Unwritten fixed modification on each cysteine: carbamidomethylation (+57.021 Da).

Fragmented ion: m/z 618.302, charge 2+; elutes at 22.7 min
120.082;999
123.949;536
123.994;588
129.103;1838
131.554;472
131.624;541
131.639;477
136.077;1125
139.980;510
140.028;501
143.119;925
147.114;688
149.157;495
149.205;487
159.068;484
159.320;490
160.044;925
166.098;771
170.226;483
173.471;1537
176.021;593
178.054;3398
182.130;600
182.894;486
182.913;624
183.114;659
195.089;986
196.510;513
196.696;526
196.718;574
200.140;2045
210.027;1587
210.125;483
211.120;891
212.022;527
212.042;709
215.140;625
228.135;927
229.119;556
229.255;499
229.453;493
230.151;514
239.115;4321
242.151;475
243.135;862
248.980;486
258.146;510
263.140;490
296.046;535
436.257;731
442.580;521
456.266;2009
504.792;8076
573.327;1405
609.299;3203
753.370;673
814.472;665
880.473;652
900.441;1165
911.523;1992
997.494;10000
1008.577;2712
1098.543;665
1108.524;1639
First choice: HTPFFNGYRP
Match confidence: likely, 80%
Labelled peaks: y6 = 753.370; y7 +F = 900.441; y8 +P = 997.494; y9 +T = 1098.543; b2 +HT = 239.115; a2 = 211.120; p-H2O++ = 609.299; imm F = 120.082; imm Y = 136.077

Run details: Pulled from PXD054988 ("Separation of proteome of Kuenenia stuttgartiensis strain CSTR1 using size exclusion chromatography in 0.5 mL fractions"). Species sampled: Candidatus Kuenenia stuttgartensis. Cell extract of the anammox bacterium Kuenenia stuttgartiensis strain CSTR1 was separated by size exclusion chromatography into 0.5 mL fractions. Each fraction and the crude extract were analysed by shotgun proteomics to map protein elution profiles. Sample details: run type: fraction series; strain: CSTR1; material: cell extract; extract: size exclusion fraction F17 (0.5 mL); fraction: F17. Proteolytic enzyme: trypsin. Acquisition: HCD on Orbitrap Fusion.